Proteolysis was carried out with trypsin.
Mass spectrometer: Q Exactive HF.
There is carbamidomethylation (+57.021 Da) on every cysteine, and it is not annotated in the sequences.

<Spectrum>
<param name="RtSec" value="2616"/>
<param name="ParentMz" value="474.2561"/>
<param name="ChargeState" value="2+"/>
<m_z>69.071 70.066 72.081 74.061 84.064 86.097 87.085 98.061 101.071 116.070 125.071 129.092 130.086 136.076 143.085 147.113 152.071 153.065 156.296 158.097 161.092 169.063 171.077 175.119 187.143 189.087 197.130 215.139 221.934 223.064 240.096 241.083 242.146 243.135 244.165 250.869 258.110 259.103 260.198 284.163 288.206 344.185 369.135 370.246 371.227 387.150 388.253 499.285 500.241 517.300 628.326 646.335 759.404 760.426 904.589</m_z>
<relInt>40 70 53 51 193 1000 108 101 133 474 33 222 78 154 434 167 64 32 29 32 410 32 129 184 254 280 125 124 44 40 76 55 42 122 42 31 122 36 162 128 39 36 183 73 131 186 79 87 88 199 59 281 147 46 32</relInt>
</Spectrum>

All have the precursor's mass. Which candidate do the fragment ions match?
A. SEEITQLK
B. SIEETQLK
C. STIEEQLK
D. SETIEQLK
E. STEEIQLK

C: STIEEQLK. Series b and y, matched ions: 3 for A, 3 for B, 6 for C, 4 for D and 4 for E.

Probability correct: 99%
Annotated peaks:
- y1, 147.113
- y2, 260.198
- y3, 388.253
- y4, 517.300
- y5, 646.335
- b2, 189.087
- y1-NH3, 130.086
- y3-H2O, 370.246
- y3-NH3, 371.227
- y4-H2O, 499.285
- y5-H2O, 628.326
- b2-H2O, 171.077
- b3-H2O, 284.163
- a2, 161.092
- int(TI-CO), 187.143
- int(TI-H2O), 197.130
- int(TI), 215.139
- int(EQ-H2O), 240.096
- int(IE), 243.135
- int(EQ), 258.110
- int(TIE), 344.185
- int(EEQ), 387.150
- imm T, 74.061
- imm L/I, 86.097
- imm Q, 101.071